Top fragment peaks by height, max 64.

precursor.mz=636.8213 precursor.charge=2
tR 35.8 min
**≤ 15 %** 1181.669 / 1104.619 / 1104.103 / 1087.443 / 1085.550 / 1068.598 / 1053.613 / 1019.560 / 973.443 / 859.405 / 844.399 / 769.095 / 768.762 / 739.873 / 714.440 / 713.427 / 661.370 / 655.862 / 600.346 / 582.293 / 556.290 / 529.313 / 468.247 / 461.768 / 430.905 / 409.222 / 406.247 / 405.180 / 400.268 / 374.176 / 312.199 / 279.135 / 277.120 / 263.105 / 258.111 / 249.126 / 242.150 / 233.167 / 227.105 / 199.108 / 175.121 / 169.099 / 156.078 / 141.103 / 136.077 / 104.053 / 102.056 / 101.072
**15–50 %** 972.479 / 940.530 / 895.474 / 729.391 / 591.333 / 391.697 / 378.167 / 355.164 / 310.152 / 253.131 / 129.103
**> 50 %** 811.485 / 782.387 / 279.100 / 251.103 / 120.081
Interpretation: DYVLPEFVGPH, 99%
Modified residues: none | Theoretical neutral mass: 1271.6186 Da | Matched intensity: 49% | Backbone bonds with an ion: 8 of 10 | Neutral mass: 1271.628 Da | Specificity: one end was not made by the enzyme | Stretches of unproven order: D1-Y2, P5-E6
Peak identities: [(102.056, "Imm-E"), (120.081, "Imm-F"), (136.077, "Imm-Y"), (156.078, "y1"), (199.108, "PE-CO internal"), (227.105, "PE internal"), (249.126, "EF-CO internal"), (251.103, "a2"), (253.131, "y2"), (277.120, "EF internal"), (279.100, "b2"), (310.152, "y3"), (374.176, "PEF internal"), (378.167, "b3"), (391.697, "y7 2+"), (409.222, "y4"), (556.290, "y5"), (782.387, "y7"), (895.474, "y8")]

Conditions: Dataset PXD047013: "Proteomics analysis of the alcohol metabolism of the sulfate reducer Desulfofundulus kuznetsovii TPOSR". Taxon: Desulfofundulus sp. TPOSR. The digestion used trypsin. Acquisition: HCD on Orbitrap Exploris 480.